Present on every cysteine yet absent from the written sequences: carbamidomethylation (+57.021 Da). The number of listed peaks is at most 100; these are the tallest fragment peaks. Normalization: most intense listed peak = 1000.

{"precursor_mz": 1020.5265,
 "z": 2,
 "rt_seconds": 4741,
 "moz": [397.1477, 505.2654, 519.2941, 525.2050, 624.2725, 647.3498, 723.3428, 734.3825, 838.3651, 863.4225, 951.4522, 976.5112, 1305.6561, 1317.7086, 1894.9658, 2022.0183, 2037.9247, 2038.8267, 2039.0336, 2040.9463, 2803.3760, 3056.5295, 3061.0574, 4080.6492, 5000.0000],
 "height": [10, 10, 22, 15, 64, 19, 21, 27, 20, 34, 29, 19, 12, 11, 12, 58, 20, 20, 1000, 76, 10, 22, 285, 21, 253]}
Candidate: SGHDQVVDLLLESGAPFGAK
ID confidence: probable
Competing matches: none in contention
Monoisotopic mass: 2039.0324 Da
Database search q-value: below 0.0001
Stretches of unproven order: S1-D4, G14-A15, P16-K20
Annotated peaks:
b4: 397.1477
y5: 519.2941
b5: 525.2050
b6: 624.2725
y7: 647.3498
b7: 723.3428
y8: 734.3825
b8: 838.3651
y9: 863.4225
b9: 951.4522
y10: 976.5112
y13: 1317.7086

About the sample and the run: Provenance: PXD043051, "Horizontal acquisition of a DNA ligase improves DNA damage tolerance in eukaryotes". The sample was prepared from Adineta vaga. The sample: material: whole animal soluble protein extract. Proteolysis was carried out with trypsin. The data come from timsTOF Pro.